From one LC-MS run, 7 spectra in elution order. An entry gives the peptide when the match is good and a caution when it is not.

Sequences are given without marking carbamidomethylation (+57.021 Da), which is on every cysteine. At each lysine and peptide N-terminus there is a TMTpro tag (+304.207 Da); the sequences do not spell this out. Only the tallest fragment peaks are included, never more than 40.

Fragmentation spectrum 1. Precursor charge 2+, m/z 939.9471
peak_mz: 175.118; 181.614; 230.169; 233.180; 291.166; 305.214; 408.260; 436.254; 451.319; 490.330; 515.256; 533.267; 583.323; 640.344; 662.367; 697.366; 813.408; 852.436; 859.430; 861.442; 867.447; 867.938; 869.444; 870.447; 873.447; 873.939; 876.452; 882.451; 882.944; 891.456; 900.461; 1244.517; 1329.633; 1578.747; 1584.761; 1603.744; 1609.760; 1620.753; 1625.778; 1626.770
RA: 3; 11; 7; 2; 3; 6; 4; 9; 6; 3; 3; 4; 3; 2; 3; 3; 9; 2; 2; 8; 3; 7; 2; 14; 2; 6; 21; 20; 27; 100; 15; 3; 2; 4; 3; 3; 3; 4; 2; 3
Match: MFGGPGTAS[Phospho]RPSSSR, 0.55; alternatively MFGGPGT[Phospho]ASRPSSSR, 0.20; alternatively none of these, 0.25
Labelled peaks, taking the likeliest candidate: 175.118 (y1); 533.267 (y5); 436.254 (b1); 583.323 (b2); 640.344 (b3); 697.366 (b4); 515.256 (y5-H2O); 408.260 (a1); 305.214 (tag ion)

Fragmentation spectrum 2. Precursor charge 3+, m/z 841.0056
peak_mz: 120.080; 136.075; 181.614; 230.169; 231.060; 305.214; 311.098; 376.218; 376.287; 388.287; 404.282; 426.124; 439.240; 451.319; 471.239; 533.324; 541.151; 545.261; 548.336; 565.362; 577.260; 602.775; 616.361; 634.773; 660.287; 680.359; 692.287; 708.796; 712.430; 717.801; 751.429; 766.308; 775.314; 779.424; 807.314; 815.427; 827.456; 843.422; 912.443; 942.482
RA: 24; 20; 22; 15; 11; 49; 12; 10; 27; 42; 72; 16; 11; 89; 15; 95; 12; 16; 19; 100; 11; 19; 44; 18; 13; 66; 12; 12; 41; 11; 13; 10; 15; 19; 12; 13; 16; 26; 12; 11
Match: VEM[Oxidation]YS[Phospho]GS[Phospho]DDDDDFNK, 0.99
Mods: oxidation on M3, phosphorylation on S5 and phosphorylation on S7
Precursor error: +0.5 ppm
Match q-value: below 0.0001
Organism: Homo sapiens
Order not fixed by the main ion series: S5-D10
Labelled peaks: 451.319 (y1); 565.362 (y2); 712.430 (y3); 827.456 (y4); 942.482 (y5); 404.282 (b1); 533.324 (b2); 680.359 (b3); 843.422 (b4); 548.336 (y2-NH3); 616.361 (b3-CH4SO); 779.424 (b4-CH4SO); 912.443 (b5-H3PO4); 376.287 (a1); 815.427 (a4); 231.060 (int(DD)); 120.080 (immonium F); 136.075 (immonium Y); 305.214 (tag ion)

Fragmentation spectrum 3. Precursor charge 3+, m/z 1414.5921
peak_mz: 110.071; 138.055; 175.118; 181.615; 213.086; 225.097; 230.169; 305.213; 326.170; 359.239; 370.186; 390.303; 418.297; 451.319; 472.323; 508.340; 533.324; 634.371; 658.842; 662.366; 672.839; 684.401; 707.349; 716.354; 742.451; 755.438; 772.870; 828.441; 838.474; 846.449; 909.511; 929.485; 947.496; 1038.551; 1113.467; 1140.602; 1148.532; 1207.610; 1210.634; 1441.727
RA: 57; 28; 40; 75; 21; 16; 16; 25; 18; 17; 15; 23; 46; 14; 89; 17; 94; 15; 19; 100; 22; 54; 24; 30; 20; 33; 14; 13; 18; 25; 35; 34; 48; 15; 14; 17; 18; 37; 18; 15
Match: IDEPSTPYHS[Phospho]MMGDDEDACSDTEATEAM[Oxidation]APDILAR, 0.60; alternatively IDEPSTPYHSMMGDDEDACS[Phospho]DTEATEAM[Oxidation]APDILAR, 0.10; alternatively IDEPSTPYHSMMGDDEDACSDTEAT[Phospho]EAM[Oxidation]APDILAR, 0.05; alternatively IDEPSTPYHSMMGDDEDACSDT[Phospho]EATEAM[Oxidation]APDILAR, 0.05; alternatively none of these, 0.20
Labelled peaks, taking the likeliest candidate: 175.118 (y1); 359.239 (y3); 472.323 (y4); 684.401 (y6); 755.438 (y7); 418.297 (b1); 533.324 (b2); 662.366 (b3); 846.449 (b5); 947.496 (b6); 1207.610 (b8); 672.839 (b9^2); 838.474 (y8-CH4SO); 909.511 (y9-CH4SO); 1038.551 (y10-CH4SO); 1210.634 (y12-CH4SO); 828.441 (b5-H2O); 929.485 (b6-H2O); 707.349 (b10-H3PO4^2); 772.870 (b11-H3PO4^2); 390.303 (a1); 634.371 (a3); 213.086 (int(PD)); 326.170 (int(PDI)); 110.071 (immonium H); 305.213 (tag ion)

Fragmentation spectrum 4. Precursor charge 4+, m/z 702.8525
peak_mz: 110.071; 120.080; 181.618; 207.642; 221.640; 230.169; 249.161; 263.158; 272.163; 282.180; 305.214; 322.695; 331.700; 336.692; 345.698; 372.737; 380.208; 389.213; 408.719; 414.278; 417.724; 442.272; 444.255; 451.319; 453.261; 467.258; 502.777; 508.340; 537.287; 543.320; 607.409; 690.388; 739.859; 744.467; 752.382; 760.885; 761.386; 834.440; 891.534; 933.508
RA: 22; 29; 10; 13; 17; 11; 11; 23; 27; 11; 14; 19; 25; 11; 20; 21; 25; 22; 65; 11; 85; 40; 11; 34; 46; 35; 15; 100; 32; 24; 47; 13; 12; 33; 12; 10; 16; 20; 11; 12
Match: HTFSGVAS[Phospho]VESSSGEAFHVGK, 0.45; alternatively HTFSGVASVES[Phospho]SSGEAFHVGK, 0.20; alternatively HTFSGVASVESS[Phospho]SGEAFHVGK, 0.20; alternatively HTFSGVASVESSS[Phospho]GEAFHVGK, 0.15
Organism: Bos taurus
Labelled peaks, taking the likeliest candidate: 451.319 (y1); 508.340 (y2); 607.409 (y3); 744.467 (y4); 372.737 (y4^2); 891.534 (y5); 442.272 (b1); 221.640 (b1^2); 543.320 (b2); 272.163 (b2^2); 690.388 (b3); 345.698 (b3^2); 389.213 (b4^2); 834.440 (b5); 417.724 (b5^2); 933.508 (b6); 467.258 (b6^2); 502.777 (b7^2); 760.885 (y12-H2O^2); 263.158 (b2-H2O^2); 336.692 (b3-H2O^2); 380.208 (b4-H2O^2); 408.719 (b5-H2O^2); 537.287 (b8-H3PO4^2); 414.278 (a1); 110.071 (immonium H); 120.080 (immonium F); 305.214 (tag ion); 761.386 (y12-H2O^2 13C)

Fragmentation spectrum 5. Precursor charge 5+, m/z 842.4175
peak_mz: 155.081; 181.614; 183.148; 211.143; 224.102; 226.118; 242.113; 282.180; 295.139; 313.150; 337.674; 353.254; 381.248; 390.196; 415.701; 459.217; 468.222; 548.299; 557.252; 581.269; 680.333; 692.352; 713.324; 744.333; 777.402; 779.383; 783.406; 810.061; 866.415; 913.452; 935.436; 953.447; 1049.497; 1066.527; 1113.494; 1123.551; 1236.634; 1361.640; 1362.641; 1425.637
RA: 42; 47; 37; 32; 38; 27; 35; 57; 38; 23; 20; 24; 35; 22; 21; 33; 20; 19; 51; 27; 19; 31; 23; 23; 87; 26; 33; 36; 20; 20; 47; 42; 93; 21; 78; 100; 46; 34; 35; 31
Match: ENSGSSSIGIPIAVPTPS[Phospho]PPTIGPAAPGSAPGSQYGTM[Oxidation]TR, 0.50; alternatively ENSGSSSIGIPIAVPT[Phospho]PSPPTIGPAAPGSAPGSQYGTM[Oxidation]TR, 0.30; alternatively ENSGSSSIGIPIAVPTPSPPT[Phospho]IGPAAPGSAPGSQYGTM[Oxidation]TR, 0.05
Organism: Homo sapiens
Labelled peaks, taking the likeliest candidate: 581.269 (y5); 744.333 (y6); 1113.494 (y10); 557.252 (y10^2); 1425.637 (y14); 713.324 (y14^2); 548.299 (b2); 692.352 (b4); 779.383 (b5); 866.415 (b6); 953.447 (b7); 1066.527 (b8); 1123.551 (b9); 1236.634 (b10); 680.333 (y6-CH4SO); 1361.640 (y14-CH4SO); 935.436 (b7-H2O); 1049.497 (b8-NH3); 155.081 (int(GP)); 183.148 (int(IP-CO)); 211.143 (int(IP)); 224.102 (int(PGS-H2O)); 226.118 (int(GPA)); 242.113 (int(PGS)); 282.180 (int(PIA)); 313.150 (int(APGS)); 381.248 (int(IGIP)); 1362.641 (y14-CH4SO 13C)

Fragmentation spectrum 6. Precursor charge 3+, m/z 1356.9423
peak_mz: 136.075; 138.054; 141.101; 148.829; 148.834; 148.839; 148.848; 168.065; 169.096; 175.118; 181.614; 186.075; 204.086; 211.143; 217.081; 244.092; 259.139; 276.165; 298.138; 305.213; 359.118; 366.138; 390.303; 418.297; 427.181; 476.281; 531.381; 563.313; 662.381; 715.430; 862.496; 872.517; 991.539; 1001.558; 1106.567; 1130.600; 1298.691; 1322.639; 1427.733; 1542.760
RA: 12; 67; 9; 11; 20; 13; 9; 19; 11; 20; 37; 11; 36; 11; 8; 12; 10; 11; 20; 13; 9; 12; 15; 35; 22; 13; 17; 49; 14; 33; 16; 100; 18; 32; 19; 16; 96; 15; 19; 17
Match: LIS[Phospho]DFEDTDGEGGAYTDNELDEPAEEPLVSSITR, 0.90
Mods: phosphorylation on S3
Precursor error: -4.2 ppm
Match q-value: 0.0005
Organism: Homo sapiens
Order not fixed by the main ion series: S3-L20, P23-A24, P27-L28, S31-I32
Labelled peaks: 175.118 (y1); 276.165 (y2); 476.281 (y4); 563.313 (y5); 662.381 (y6); 872.517 (y8); 1001.558 (y9); 1130.600 (y10); 1298.691 (y12); 1427.733 (y13); 1542.760 (y14); 418.297 (b1); 531.381 (b2); 259.139 (y2-NH3); 715.430 (b4-H3PO4); 862.496 (b5-H3PO4); 991.539 (b6-H3PO4); 1106.567 (b7-H3PO4); 1322.639 (b9-H3PO4); 390.303 (a1); 141.101 (int(PA-CO)); 169.096 (int(PA)); 211.143 (int(PL)); 217.081 (int(DT)); 244.092 (int(NE)); 298.138 (int(EPA)); 359.118 (int(DNE)); 427.181 (int(EPAE)); 136.075 (immonium Y); 305.213 (tag ion)

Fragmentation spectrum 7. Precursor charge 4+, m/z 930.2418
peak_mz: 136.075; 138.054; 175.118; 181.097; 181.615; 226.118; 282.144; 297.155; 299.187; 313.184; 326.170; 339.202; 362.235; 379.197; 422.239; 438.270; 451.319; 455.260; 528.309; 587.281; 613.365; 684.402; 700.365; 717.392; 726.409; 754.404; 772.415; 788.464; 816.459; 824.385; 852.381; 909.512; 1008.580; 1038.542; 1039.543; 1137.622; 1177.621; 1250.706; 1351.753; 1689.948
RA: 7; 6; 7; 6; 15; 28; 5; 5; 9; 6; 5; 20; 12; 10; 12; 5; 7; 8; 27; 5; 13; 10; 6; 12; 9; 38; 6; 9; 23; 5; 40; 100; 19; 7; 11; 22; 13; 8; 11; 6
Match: GPS[Phospho]PEPPPSPLQVPTYPQLTLEVPQAPEVLR, 0.90
Mods: phosphorylation on S3
Precursor error: -0.3 ppm
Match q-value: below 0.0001
Organism: Homo sapiens
Order not fixed by the main ion series: P2-E5, P6-Y16, P17-L19, P24-Q25, P27-L30
Labelled peaks: 175.118 (y1); 613.365 (y5); 684.402 (y6); 909.512 (y8); 455.260 (y8^2); 1008.580 (y9); 1137.622 (y10); 1250.706 (y11); 1351.753 (y12); 1689.948 (y15); 362.235 (b1); 852.381 (b5); 528.309 (b3-H3PO4); 754.404 (b5-H3PO4); 824.385 (a5); 226.118 (int(PQ)); 282.144 (int(PPS)); 297.155 (int(PQA)); 326.170 (int(EVP)); 339.202 (int(PLQ)); 379.197 (int(PPPS)); 438.270 (int(PLQV)); 587.281 (int(PTYPQ)); 700.365 (int(PTYPQL)); 136.075 (immonium Y)

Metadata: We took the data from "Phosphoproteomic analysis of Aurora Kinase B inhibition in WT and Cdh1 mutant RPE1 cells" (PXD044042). The sample originates from Homo sapiens. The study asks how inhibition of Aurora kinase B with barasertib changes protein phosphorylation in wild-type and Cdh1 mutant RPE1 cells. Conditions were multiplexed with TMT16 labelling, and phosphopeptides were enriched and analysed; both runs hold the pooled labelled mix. Experimental condition: strain: RPE1; material: cells; tmt mix: wild type and Cdh1 mutant, barasertib and untreated. Peptides were produced with trypsin as the protease. The mass spectrometer used was Orbitrap Eclipse, with HCD as the fragmentation method.